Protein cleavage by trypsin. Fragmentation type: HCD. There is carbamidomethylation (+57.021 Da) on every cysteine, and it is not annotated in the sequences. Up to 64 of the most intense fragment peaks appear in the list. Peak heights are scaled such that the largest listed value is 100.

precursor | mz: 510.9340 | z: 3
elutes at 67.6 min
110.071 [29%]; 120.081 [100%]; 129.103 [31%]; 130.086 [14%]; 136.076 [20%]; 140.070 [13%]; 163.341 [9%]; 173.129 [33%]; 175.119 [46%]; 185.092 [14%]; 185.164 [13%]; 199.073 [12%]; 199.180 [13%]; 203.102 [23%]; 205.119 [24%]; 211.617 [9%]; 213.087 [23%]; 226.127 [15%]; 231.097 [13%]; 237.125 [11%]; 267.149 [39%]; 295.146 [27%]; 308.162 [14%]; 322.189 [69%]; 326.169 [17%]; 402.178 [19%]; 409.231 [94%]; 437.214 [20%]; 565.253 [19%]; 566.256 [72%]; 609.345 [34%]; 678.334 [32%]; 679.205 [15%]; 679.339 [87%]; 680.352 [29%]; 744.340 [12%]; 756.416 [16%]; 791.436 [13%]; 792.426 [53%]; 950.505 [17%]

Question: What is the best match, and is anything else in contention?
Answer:
1. TYHYLPFSLPHR, 0.99

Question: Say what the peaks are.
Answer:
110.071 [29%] imm(H); 120.081 [100%] imm(F); 129.103 [31%] unassigned; 130.086 [14%] unassigned; 136.076 [20%] imm(Y); 140.070 [13%] unassigned; 163.341 [9%] unassigned; 173.129 [33%] unassigned; 175.119 [46%] y(1); 185.092 [14%] unassigned; 185.164 [13%] unassigned; 199.073 [12%] unassigned; 199.180 [13%] unassigned; 203.102 [23%] unassigned; 205.119 [24%] y(3)++; 211.617 [9%] unassigned; 213.087 [23%] unassigned; 226.127 [15%] unassigned; 231.097 [13%] unassigned; 237.125 [11%] a(2); 267.149 [39%] unassigned; 295.146 [27%] unassigned; 308.162 [14%] unassigned; 322.189 [69%] unassigned; 326.169 [17%] unassigned; 402.178 [19%] b(3); 409.231 [94%] y(3); 437.214 [20%] unassigned; 565.253 [19%] unassigned; 566.256 [72%] unassigned; 609.345 [34%] y(5); 678.334 [32%] b(5); 679.205 [15%] unassigned; 679.339 [87%] unassigned; 680.352 [29%] unassigned; 744.340 [12%] unassigned; 756.416 [16%] y(6); 791.436 [13%] unassigned; 792.426 [53%] unassigned; 950.505 [17%] unassigned

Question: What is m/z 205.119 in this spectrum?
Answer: The annotation at m/z 205.119 is y(3)++, which stands for the last 3 residues (PHR), charge 2+.